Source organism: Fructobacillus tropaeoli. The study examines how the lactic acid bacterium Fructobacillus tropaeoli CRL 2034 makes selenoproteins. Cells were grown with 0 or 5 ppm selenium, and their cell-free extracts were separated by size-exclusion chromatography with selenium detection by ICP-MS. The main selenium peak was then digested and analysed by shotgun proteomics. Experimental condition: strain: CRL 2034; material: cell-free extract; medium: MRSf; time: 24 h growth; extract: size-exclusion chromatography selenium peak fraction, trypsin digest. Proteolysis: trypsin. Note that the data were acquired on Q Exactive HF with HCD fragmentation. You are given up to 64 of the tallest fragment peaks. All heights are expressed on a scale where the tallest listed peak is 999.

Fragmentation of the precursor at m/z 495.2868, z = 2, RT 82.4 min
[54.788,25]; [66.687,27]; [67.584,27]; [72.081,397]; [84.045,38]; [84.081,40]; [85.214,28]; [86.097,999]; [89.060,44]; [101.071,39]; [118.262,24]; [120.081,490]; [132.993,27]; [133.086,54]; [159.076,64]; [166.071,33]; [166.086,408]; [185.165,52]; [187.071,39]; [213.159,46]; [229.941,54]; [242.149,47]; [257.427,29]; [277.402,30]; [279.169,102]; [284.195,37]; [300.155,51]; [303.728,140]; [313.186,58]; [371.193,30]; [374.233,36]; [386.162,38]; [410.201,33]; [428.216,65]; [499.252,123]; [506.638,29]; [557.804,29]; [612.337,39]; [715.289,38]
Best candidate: DAIQALVLF (99%)
Calculated monoisotopic mass: 988.5593 Da
Mass error: -0.3 ppm
Bonds covered: 7 of 8
Termini: one end was not made by the enzyme
Order not fixed by the main ion series: D1-A2
Interpreted peaks:
72.081,imm(V)
84.045,imm(Q-NH3)
86.097,imm(L/I)
101.071,imm(Q)
120.081,imm(F)
159.076,a(2)
166.086,y(1)
185.165,int LV-CO
187.071,b(2)
213.159,int LV
242.149,int IQ
279.169,y(2)
284.195,int ALV
300.155,b(3)
313.186,int AIQ
410.201,b(4)-H2O
428.216,b(4)
499.252,b(5)
612.337,b(6)